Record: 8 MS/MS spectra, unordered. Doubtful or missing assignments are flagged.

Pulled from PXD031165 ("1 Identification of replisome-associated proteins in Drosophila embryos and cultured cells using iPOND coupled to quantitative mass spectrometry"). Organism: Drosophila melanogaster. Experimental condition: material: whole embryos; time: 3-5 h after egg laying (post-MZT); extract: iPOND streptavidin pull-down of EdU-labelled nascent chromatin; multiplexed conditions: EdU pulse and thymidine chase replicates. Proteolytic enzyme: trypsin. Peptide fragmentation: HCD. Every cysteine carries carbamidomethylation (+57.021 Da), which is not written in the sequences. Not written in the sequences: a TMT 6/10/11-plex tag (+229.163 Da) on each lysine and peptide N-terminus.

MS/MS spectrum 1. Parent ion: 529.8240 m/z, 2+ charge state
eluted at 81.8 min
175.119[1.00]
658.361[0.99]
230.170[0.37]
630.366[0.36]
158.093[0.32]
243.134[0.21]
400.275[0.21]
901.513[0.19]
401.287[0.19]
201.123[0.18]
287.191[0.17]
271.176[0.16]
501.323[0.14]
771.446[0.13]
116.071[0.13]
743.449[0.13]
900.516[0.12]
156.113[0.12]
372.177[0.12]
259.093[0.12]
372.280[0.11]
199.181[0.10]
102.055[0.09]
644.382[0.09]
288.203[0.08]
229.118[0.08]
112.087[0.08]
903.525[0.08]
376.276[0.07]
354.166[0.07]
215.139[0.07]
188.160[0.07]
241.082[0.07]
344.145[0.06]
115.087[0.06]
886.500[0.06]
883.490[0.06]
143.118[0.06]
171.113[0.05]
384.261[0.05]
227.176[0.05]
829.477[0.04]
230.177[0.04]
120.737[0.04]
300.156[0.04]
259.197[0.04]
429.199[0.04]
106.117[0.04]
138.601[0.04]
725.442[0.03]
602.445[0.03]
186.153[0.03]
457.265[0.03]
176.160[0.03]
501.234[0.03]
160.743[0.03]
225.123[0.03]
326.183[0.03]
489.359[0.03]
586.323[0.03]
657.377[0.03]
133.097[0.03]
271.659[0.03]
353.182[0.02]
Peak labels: y1 = 175.119 | y2 = 288.203 | y3 = 401.287 | b1 = 287.191 | b2 = 400.275 | b4 = 658.361 | b5 = 771.446 | y1-NH3 = 158.093 | y2-NH3 = 271.176 | y3-NH3 = 384.261 | a1 = 259.197 | a2 = 372.280 | a3 = 501.323 | a4 = 630.366 | a5 = 743.449 | internal LL-CO = 199.181 | internal LE-CO = 215.139 | internal LE-H2O = 225.123 | internal LL = 227.176 | internal EE-H2O = 241.082 | internal LE = 243.134 | internal EE = 259.093 | internal LEE-H2O = 354.166 | internal LEE = 372.177 | imm. E = 102.055 | imm. R-NH3 = 112.087 | tag ion = 230.170
Best match: GLEELLR
Confidence: tentative

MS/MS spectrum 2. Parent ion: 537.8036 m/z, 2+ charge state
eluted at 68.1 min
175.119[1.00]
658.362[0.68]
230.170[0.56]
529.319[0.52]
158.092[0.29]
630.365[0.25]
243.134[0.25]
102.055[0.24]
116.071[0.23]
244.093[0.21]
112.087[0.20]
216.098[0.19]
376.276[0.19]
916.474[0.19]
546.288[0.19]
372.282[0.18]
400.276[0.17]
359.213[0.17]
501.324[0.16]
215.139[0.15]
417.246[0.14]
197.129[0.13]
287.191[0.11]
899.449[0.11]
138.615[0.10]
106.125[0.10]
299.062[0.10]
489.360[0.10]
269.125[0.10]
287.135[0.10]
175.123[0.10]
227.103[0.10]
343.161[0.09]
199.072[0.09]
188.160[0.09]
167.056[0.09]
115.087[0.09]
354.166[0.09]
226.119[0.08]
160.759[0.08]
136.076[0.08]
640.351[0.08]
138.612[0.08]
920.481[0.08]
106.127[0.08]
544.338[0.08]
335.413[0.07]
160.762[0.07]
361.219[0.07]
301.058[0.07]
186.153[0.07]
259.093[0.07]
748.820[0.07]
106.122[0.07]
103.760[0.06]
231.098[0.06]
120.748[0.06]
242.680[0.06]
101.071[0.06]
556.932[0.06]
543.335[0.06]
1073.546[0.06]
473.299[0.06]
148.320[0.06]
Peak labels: none made
Best match: no reliable match

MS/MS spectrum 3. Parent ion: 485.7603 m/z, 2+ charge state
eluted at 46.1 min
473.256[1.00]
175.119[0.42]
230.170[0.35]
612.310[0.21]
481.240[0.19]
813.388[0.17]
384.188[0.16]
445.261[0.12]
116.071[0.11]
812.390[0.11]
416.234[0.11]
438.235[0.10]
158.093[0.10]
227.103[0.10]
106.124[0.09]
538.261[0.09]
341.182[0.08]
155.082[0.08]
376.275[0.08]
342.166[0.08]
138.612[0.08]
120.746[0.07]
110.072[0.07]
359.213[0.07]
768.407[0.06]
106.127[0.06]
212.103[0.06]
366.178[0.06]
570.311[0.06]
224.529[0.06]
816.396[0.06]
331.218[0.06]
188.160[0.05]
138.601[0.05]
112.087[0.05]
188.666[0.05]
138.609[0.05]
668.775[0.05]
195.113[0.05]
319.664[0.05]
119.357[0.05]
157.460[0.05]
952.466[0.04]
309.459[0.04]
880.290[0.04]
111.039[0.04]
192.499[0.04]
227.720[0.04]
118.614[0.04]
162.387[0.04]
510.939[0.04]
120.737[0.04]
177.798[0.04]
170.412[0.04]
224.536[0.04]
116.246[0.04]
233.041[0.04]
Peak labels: y1 = 175.119 | y6 = 612.310 | b1 = 359.213 | b2 = 416.234 | b3 = 473.256 | b4 = 570.311 | y1-NH3 = 158.093 | y3-NH3 = 384.188 | y4-NH3 = 481.240 | y5-NH3 = 538.261 | a1 = 331.218 | a3 = 445.261 | internal GP = 155.082 | internal PP = 195.113 | internal GGP = 212.103 | internal PE = 227.103 | imm. R-NH3 = 112.087 | tag ion = 230.170
Best match: EGGPPER
Confidence: fair

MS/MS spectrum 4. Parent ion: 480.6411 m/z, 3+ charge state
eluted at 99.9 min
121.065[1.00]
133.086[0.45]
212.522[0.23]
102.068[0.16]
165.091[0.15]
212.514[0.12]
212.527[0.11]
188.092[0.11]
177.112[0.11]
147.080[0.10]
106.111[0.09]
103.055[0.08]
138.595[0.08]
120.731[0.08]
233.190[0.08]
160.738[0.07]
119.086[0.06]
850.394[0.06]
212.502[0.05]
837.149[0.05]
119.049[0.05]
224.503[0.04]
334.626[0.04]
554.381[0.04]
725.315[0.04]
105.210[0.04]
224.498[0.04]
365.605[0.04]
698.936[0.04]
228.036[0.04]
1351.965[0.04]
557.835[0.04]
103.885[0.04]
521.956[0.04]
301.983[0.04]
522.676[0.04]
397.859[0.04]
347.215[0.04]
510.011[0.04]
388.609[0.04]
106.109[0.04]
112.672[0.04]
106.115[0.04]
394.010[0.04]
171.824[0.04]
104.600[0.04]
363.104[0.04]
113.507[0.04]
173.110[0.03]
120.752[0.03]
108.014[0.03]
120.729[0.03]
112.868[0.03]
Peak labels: none made
Best match: no reliable match

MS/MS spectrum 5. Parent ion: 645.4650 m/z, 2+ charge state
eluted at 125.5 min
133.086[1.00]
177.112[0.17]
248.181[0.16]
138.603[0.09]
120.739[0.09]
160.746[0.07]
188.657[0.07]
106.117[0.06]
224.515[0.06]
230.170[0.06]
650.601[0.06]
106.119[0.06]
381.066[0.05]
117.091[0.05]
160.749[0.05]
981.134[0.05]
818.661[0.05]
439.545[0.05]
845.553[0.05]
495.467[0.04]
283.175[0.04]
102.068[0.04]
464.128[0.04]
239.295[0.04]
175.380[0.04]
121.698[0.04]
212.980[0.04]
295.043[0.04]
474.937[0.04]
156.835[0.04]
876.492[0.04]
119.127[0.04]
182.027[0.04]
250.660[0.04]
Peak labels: none made
Best match: no reliable match

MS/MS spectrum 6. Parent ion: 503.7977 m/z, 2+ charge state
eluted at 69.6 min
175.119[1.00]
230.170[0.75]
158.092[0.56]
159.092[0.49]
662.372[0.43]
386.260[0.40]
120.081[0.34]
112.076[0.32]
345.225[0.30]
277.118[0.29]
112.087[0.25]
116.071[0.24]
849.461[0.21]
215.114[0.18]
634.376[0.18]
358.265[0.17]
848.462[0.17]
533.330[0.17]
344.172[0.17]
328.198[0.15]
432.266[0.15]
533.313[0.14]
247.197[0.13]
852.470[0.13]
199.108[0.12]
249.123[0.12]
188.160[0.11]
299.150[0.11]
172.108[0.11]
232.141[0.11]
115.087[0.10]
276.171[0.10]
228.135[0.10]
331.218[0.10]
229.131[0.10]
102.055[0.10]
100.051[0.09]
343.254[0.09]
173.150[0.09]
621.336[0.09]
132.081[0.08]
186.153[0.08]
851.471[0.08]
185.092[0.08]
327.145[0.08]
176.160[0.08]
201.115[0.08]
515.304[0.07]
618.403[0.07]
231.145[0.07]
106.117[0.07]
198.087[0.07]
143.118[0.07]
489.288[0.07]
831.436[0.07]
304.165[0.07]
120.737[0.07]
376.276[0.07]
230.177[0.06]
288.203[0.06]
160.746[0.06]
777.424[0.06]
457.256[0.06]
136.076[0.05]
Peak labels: none made
Best match: unknown

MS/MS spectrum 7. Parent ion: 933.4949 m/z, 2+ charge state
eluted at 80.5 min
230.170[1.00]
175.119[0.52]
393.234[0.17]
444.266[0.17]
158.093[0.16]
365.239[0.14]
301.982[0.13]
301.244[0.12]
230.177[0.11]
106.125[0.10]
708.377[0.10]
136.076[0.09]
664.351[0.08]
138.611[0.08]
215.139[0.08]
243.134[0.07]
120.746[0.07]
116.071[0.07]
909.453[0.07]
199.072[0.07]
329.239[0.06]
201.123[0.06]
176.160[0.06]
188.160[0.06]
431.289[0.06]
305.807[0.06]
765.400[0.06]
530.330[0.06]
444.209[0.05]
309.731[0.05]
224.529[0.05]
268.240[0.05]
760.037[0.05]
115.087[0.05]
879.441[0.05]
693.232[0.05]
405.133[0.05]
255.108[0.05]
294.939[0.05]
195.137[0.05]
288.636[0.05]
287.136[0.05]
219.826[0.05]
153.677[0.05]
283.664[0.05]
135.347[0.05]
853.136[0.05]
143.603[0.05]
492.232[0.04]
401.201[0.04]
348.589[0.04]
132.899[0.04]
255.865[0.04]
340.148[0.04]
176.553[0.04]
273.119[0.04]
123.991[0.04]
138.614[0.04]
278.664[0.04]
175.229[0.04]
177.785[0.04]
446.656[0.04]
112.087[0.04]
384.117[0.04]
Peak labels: y1 = 175.119 | y4 = 530.330 | b1 = 329.239 | b2 = 444.266 | b4 = 664.351 | b5 = 765.400 | b6 = 879.441 | y1-NH3 = 158.093 | y2-NH3 = 287.136 | a1 = 301.244 | internal GTN-H2O = 255.108 | internal GTN = 273.119 | imm. R-NH3 = 112.087 | imm. Y = 136.076 | tag ion = 230.170
Best match: VDYGTNNTLELLER
Confidence: good

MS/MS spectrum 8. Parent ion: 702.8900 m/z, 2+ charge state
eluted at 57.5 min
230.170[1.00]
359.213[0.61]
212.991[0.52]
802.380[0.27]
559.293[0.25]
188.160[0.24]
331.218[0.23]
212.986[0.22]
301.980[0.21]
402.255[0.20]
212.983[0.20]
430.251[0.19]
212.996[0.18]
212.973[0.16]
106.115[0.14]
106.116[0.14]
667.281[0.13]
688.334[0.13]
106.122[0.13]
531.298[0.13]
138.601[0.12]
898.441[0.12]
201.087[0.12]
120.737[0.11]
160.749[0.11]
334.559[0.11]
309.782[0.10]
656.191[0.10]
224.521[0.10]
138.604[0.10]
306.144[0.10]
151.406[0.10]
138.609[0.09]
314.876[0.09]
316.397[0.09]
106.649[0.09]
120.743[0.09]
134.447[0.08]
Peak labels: b1 = 359.213 | b2 = 430.251 | b3 = 559.293 | b4 = 688.334 | b5 = 802.380 | b6-NH3 = 898.441 | a1 = 331.218 | a2 = 402.255 | a3 = 531.298 | tag ion = 230.170
Best match: EAEENLNK
Confidence: tentative